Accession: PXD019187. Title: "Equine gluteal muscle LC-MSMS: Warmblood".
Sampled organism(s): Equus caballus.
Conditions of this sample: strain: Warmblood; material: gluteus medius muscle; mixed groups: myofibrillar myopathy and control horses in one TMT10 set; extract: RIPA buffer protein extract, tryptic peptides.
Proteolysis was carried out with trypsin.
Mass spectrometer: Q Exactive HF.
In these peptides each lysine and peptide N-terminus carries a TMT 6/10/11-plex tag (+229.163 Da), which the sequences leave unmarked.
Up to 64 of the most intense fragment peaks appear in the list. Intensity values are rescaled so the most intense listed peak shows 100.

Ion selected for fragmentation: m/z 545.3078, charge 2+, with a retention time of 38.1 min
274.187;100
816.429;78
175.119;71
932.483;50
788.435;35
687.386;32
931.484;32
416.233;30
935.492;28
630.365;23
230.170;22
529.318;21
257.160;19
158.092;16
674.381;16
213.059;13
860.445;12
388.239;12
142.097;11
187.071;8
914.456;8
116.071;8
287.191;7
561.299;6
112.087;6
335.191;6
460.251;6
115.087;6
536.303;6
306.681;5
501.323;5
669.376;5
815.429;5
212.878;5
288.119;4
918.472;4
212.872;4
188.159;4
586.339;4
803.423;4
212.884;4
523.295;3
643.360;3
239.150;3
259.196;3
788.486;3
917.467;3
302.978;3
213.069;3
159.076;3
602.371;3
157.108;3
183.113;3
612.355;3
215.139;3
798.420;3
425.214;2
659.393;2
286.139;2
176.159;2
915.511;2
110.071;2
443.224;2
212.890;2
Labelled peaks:
112.09,immonium R-17
157.11,y_1-18
158.09,y_1-17
159.08,internal TG
175.12,y_1
187.07,internal GE
215.14,internal LT
230.17,tag ion
257.16,y_2-17
259.20,a_1
274.19,y_2
286.14,internal GEV
287.19,b_1
288.12,internal TGE
388.24,a_2
416.23,b_2
443.22,y_4-17
460.25,y_4
501.32,a_3
529.32,b_3
536.30,precursor-18^2+
561.30,y_5
602.37,a_4
612.36,b_4-18
630.37,b_4
659.39,a_5
669.38,b_5-18
674.38,y_6
687.39,b_5
788.44,a_6
798.42,b_6-18
803.42,y_7
816.43,b_6
Match: GELTGEVR
Estimated confidence: tentative
Alternative assignments: GEITGEVR - tentative
Mass alone cannot separate the I and L versions.
Precursor neutral mass: 1088.601 Da